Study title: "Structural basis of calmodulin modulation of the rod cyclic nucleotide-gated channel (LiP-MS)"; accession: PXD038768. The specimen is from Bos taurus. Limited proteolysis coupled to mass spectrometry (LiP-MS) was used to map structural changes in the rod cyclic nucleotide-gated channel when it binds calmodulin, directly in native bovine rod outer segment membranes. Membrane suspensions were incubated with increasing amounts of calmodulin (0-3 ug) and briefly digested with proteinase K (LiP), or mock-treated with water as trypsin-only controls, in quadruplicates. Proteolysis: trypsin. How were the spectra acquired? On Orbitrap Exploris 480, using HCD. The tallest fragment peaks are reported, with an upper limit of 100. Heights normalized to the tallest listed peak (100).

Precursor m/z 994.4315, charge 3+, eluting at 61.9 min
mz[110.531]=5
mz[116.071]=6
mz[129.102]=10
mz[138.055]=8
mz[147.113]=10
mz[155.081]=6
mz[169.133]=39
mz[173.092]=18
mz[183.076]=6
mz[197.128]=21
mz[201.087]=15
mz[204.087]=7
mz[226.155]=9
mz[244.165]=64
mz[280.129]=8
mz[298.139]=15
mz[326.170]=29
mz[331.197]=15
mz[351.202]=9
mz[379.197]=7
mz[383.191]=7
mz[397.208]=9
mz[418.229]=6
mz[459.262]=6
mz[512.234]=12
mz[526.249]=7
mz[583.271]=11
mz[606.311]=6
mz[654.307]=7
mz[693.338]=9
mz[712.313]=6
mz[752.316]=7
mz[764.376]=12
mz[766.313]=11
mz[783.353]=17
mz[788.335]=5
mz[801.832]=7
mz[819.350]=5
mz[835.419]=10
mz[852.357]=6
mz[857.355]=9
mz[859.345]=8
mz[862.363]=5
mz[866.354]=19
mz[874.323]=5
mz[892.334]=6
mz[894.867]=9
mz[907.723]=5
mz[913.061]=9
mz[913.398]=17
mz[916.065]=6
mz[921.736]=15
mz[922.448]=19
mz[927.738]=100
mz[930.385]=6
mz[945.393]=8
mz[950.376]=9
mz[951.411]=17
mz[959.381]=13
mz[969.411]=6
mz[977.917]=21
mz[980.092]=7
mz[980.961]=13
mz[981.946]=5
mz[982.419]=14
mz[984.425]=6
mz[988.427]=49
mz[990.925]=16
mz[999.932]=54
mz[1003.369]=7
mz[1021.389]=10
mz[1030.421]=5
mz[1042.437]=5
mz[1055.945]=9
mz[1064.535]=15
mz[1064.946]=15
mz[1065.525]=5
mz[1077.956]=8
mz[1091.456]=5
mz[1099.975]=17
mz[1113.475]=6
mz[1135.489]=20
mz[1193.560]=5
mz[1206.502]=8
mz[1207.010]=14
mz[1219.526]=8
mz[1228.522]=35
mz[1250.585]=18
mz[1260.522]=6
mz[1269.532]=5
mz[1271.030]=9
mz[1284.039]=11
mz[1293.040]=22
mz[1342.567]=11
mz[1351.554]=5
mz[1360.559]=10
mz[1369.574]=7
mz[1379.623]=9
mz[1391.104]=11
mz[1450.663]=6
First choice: EAPVEGEAAEPGSPTAAEGEAASAASSTSSPK plus a calcium ion in place of two protons (+37.947 Da), site not determined
Estimated probability: 90%
Ions assigned: y1 (147.113), y2 (244.165), y3 (331.197), y4 (418.229), y6 (606.311), y7 (693.338), y8 (764.376), y9 (835.419), y10 (922.448), y13 (1193.560), y14 (1250.585), y15 (1379.623), y16 (1450.663), y22++ (980.961), y24++ (1099.975), y25++ (1135.489), y27++ (1228.522), y28++ (1293.040), y29++ (1342.567), y30++ (1391.104), y30+++ (927.738), y31+++ (951.411), b2 (201.087), b3 (298.139), b4 (397.208), b5 (526.249), b6 (583.271), b7 (712.313), b8 (783.353), y1-H2O (129.102), y2-H2O (226.155), y23-NH3++ (1055.945), y24-NH3++ (1091.456), y27-H2O++ (1219.526), y28-H2O++ (1284.039), b2-H2O (183.076), b3-H2O (280.129), b4-H2O (379.197), b10-H2O (1003.369), a2 (173.092), prec-H2O+++ (988.427), int PG (155.081), int PV-CO (169.133), int PV (197.128), int PVE (326.170), int PVEG (383.191), int PVEGE (512.234)